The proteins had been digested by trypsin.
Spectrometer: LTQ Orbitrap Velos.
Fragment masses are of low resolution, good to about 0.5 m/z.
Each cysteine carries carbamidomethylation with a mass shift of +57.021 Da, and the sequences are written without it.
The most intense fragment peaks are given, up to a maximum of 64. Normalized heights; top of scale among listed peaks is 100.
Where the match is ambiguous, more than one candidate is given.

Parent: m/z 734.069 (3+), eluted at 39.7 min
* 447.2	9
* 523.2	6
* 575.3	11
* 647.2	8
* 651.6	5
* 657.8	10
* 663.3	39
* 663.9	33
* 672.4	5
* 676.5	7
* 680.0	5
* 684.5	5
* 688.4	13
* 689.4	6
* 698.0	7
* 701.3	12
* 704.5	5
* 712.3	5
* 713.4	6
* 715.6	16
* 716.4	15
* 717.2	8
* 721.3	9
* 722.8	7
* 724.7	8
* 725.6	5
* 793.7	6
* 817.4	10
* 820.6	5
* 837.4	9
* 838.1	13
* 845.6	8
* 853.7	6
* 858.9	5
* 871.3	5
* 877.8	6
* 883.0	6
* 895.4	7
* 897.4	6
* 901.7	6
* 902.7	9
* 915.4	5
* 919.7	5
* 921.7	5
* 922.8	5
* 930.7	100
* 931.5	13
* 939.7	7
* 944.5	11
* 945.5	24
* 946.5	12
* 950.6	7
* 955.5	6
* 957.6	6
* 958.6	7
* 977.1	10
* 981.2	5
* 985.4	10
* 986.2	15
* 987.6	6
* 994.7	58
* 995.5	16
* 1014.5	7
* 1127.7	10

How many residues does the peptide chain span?
Residues: 20.

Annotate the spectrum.
  447.2 y4
  575.3 y5
  688.4 y6
  817.4 y7
  945.5 y8
  837.4 y15++
  930.7 y17++
  994.7 y18++
  663.3 y18+++
  1014.5 b10
  1127.7 b11
  701.3 b7 or y19+++
  689.4 y6 13C
  946.5 y8 13C

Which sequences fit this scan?
- VLKGESSLEALKQELQGSQR - 99%

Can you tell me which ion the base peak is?
mz=930.7; ion=y17++; description=the last 17 residues (GESSLEALKQELQGSQR), charge 2+

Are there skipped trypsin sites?
The enzyme failed to cut after K3 and K12, giving a count of 2.